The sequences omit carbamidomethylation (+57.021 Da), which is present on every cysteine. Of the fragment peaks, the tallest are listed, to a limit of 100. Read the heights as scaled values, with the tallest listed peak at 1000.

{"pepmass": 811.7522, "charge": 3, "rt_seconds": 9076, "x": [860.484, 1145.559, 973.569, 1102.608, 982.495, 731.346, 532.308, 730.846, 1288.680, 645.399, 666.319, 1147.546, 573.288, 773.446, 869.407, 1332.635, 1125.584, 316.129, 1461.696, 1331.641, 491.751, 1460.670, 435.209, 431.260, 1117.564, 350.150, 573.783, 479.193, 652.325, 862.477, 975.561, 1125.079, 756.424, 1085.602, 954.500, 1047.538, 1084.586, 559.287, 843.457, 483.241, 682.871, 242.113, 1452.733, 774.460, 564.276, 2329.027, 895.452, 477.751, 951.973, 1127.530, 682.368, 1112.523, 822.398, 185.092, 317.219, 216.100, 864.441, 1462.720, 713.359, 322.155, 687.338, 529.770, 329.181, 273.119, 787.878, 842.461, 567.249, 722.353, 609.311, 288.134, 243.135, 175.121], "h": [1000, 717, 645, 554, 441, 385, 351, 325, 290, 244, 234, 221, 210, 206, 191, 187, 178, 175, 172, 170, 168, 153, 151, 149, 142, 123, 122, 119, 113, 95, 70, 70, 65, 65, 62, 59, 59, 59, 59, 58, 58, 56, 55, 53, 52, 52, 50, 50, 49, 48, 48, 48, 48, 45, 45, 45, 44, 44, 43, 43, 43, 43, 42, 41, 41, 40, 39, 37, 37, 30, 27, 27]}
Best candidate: SPGVDREQLYWELSQLTNGIK (very high)
Elemental formula: C108H169N29O35
Monoisotopic mass: 2432.2336 Da
Cleavages seen: 13 of 20
Protein match: Mucin-16 (MUC16, Q8WXI7)
Measured neutral mass: 2432.235 Da
Peak identities: 185.092 b2, 216.100 internal SQ, 242.113 b3, 243.135 internal EL, 273.119 internal TNG, 288.134 internal WE-CO, 316.129 internal WE, 317.219 y3, 322.155 internal YW-CO, 329.181 internal LSQ, 350.150 internal YW, 431.260 y4, 435.209 b8(2+), 479.193 internal YWE, 483.241 b9-NH3(2+), 491.751 b9(2+), 532.308 y5, 564.276 b10-H2O(2+), 573.288 b10(2+), 645.399 y6, 666.319 b11(2+), 730.846 b12(2+), 731.346 b12(2+) 13C, 756.424 y7-NH3, 773.446 y7, 822.398 b14-NH3(2+), 842.461 y8-H2O, 843.457 y8-NH3, 860.484 y8, 869.407 b8, 954.500 a9, 973.569 y9, 982.495 b9, 1084.586 y10-H2O, 1102.608 y10, 1117.564 a10, 1125.079 y19(2+), 1125.584 y19(2+) 13C, 1145.559 b10, 1288.680 y11, 1331.641 b11, 1332.635 b11 13C, 1460.670 b12

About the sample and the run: In terms of species, the sample is from Homo sapiens. The sample: strain: OVCAR3; material: exosomes from cell culture; health: epithelial ovarian cancer; method: Q Exactive LC-MS/MS. The digesting enzyme was trypsin. The spectra were recorded with HCD fragmentation.